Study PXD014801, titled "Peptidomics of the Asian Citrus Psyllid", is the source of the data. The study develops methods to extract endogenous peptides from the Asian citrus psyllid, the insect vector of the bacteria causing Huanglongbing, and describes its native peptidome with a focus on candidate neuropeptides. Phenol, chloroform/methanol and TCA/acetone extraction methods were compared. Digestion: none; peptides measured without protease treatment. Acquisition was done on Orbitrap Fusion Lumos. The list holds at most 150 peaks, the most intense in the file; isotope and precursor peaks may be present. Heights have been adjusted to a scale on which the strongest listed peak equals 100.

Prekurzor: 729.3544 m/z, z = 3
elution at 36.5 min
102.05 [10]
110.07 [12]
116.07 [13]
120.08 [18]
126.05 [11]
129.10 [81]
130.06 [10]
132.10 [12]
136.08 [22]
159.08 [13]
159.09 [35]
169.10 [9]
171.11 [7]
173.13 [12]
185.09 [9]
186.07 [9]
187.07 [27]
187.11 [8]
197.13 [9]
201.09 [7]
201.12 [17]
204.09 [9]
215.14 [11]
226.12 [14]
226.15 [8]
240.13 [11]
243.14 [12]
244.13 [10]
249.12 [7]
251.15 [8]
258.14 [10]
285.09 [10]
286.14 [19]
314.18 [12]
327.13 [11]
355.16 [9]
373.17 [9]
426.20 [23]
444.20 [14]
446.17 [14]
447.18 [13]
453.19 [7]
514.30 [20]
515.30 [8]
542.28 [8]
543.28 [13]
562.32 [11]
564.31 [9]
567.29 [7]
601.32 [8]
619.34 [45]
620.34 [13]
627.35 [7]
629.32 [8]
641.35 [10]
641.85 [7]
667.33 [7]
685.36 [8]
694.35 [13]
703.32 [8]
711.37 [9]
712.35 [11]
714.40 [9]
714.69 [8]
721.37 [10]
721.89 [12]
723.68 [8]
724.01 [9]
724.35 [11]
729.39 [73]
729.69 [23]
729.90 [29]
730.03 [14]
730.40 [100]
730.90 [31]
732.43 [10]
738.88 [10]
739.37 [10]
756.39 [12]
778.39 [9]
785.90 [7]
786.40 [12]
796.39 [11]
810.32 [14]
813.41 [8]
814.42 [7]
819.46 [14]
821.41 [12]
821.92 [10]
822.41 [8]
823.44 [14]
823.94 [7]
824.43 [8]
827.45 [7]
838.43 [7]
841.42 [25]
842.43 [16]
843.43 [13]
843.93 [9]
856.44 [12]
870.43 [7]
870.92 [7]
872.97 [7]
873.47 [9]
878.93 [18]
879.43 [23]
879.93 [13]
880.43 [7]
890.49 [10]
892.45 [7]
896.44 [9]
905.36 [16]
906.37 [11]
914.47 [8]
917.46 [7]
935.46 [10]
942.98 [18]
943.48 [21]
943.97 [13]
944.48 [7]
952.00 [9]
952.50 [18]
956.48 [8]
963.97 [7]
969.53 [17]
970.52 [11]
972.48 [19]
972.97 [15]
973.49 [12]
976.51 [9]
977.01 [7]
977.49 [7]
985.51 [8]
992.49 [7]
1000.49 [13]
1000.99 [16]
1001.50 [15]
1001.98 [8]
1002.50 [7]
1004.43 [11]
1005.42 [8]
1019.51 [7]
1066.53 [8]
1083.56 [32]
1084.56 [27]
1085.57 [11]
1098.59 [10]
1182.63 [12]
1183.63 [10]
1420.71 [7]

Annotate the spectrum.
159.09 imm W
1083.56 y8
1084.56 y8 isotope
841.42 y6
879.43 y15++ isotope
136.08 imm Y
943.48 y16++ isotope
878.93 y15++
942.98 y16++
952.50 y7-NH3
120.08 imm F
969.53 y7
842.43 y6 isotope
1000.99 y17++ isotope
905.36 b8
1001.50 y17++ 2nd isotope
879.93 y15++ 2nd isotope
694.35 y5
843.43 y6 2nd isotope
1000.49 y17++
132.10 y1
786.40 y13++ isotope
821.41 y14++
1182.63 y9
970.52 y7 isotope
1085.57 y8 2nd isotope
1004.43 b9
906.37 b8 isotope
102.05 imm E
1183.63 y9 isotope
641.35 y10++
821.92 y14++ isotope
1066.53 y8-NH3
542.28 y8++
723.68 precursor-NH3+++
453.19 b8++
880.43 y15++ 3rd isotope
785.90 y13++
641.85 y10++ isotope
870.43 y15-NH3++
667.33 y17+++

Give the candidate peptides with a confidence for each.
WDKDASSDVVNKFRNYEI (prob. 99%)